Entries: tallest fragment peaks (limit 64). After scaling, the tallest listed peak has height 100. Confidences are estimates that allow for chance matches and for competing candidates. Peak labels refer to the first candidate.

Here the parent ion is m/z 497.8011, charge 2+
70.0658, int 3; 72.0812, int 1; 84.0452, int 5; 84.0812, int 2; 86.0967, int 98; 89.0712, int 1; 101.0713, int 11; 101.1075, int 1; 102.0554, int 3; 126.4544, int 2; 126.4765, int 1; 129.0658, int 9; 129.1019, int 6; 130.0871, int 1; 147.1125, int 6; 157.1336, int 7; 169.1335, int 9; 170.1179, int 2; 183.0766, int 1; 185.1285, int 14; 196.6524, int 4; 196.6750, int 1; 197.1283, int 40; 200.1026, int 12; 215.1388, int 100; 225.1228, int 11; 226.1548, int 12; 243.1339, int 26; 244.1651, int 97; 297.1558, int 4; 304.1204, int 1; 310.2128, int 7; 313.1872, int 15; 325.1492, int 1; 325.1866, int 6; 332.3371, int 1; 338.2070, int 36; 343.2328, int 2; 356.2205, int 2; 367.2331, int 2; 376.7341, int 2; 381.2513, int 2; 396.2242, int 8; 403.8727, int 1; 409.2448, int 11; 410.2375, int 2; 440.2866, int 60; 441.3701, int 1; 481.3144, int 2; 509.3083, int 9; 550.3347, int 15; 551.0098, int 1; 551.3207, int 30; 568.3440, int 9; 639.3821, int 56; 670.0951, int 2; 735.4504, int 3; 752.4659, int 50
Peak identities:
y1 147.1125
y2 244.1651
y3 343.2328
y4 440.2866
y5 568.3440
y6 639.3821
y7 752.4659
y7++ 376.7341
b2 243.1339
b3 356.2205
y1-H2O 129.1019
y1-NH3 130.0871
y2-H2O 226.1548
y5-NH3 551.3207
b2-H2O 225.1228
b3-H2O 338.2070
b4-H2O 409.2448
a1 102.0554
a2 215.1388
internal-LA-CO 157.1336
internal-PV-CO 169.1335
internal-LA 185.1285
internal-PV 197.1283
internal-AQ 200.1026
internal-AQP 297.1558
internal-LAQ 313.1872
internal-QPV 325.1866
internal-AQPV 396.2242
internal-LAQP 410.2375
P immonium 70.0658
V immonium 72.0812
E-H2O immonium 84.0452
K-NH3 immonium 84.0812
L/I immonium 86.0967
Q immonium 101.0713
K immonium 101.1075
Assignment: EILAQPVPK (99%)
PTMs: none; Chemical formula: C46H79N11O13; Matched intensity: 92%; Backbone bonds with an ion: 7 of 8; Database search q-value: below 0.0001; Organism: Sordaria macrospora; Order not shown by the fragments: E1-I2

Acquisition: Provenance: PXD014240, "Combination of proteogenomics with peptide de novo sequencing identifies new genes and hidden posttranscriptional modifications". Taxonomy: Sordaria macrospora. Conditions of this sample: strain: R19027 (wild type); genotype: wild type; genome: PRJNA391581; material: mycelium; time: 7 days; medium: BMM liquid medium; method: trypsin digestion, pH 8. Cleavage enzyme: trypsin.